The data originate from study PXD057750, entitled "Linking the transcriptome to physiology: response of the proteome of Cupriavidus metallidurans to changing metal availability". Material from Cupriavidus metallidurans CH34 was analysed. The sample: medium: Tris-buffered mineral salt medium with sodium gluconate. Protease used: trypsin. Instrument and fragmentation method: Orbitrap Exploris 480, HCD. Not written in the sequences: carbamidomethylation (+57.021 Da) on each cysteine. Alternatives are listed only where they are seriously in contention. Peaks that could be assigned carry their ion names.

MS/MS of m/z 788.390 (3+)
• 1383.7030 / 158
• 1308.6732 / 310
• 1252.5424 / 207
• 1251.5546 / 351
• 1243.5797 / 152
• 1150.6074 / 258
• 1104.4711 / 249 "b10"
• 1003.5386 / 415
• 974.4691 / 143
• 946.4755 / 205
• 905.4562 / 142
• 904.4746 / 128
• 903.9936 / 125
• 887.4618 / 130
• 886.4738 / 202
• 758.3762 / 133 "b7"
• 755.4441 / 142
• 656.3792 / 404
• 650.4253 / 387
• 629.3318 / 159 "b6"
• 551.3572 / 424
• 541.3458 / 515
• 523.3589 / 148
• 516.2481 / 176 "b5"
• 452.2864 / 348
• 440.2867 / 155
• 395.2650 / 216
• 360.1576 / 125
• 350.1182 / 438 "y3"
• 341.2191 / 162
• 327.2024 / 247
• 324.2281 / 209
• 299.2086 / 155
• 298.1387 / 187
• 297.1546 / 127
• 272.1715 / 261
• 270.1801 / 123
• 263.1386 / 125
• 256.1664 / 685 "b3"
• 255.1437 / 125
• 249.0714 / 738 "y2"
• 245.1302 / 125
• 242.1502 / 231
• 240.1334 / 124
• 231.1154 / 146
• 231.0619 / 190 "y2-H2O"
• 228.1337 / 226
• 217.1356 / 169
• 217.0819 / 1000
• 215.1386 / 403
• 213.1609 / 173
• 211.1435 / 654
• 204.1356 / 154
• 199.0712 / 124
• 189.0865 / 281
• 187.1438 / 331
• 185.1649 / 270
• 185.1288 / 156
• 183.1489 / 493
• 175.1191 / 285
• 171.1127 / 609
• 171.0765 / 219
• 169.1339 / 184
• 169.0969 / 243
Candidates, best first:
1. GVVMELEDCAFPLLAGVVITDD (0.90)
Mods: only the fixed ones
Formula: C104H167N23O35S2
Monoisotopic mass: 2362.1436 Da
Cleavages seen: 7 of 21
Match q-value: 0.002
Protein's organism: Cupriavidus metallidurans
Peptide ends: one end was not made by the enzyme
Residues the ladder does not order: G1-V3, M4-E5, D8-A10, F11-I19